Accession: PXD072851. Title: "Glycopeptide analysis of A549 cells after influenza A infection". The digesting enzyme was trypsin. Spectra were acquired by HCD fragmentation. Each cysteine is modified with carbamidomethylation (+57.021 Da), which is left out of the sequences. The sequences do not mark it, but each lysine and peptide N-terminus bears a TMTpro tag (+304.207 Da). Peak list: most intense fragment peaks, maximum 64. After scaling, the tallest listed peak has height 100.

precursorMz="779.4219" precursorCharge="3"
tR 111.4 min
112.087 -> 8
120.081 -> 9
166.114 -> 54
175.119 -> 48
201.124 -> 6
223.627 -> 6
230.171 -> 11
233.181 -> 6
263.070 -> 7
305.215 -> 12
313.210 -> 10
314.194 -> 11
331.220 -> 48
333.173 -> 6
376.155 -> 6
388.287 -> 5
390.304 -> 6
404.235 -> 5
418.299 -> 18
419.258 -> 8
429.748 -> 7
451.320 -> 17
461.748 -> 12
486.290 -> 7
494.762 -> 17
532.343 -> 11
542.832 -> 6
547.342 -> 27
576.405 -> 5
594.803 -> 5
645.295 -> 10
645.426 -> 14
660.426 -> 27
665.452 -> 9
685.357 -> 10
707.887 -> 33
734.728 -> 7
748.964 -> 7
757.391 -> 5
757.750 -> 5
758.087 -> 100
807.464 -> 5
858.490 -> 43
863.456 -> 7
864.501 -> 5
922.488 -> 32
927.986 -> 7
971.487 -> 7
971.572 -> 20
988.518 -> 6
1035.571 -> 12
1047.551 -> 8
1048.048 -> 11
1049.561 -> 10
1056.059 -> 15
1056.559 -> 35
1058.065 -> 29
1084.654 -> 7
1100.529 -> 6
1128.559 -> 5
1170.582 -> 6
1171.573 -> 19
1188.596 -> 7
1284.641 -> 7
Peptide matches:
1. LELM[Oxidation]DIIAENVLSEDRR (0.99)
Calculated monoisotopic mass: 2335.2378 Da
Error: +2.6 ppm
Matched intensity: 67%
Bonds covered: 11 of 16
Order taken from the database: A8-E9, N10-E14
Assigned peaks:
mz,ion
112.087,R-17 immonium
166.114,y2^2
175.119,y1
201.124,int(LS)
223.627,y3^2
263.070,int(M[Oxidation]D)
305.215,cleaved tag
313.210,y2-18
314.194,y2-17
331.220,y2
376.155,int(LM[Oxidation]D)
390.304,a1
418.299,b1
494.762,y8^2
547.342,b2
594.803,y10^2
645.295,y5-17
660.426,b3
707.887,y12^2
757.391,y6-18
758.087,p-64^3
807.464,b4
858.490,b5-64
922.488,b5
971.487,y8-17
971.572,b6-64
988.518,y8
1035.571,b6
1084.654,b7-64
1100.529,y9-17
1170.582,y10-18
1171.573,y10-17
1188.596,y10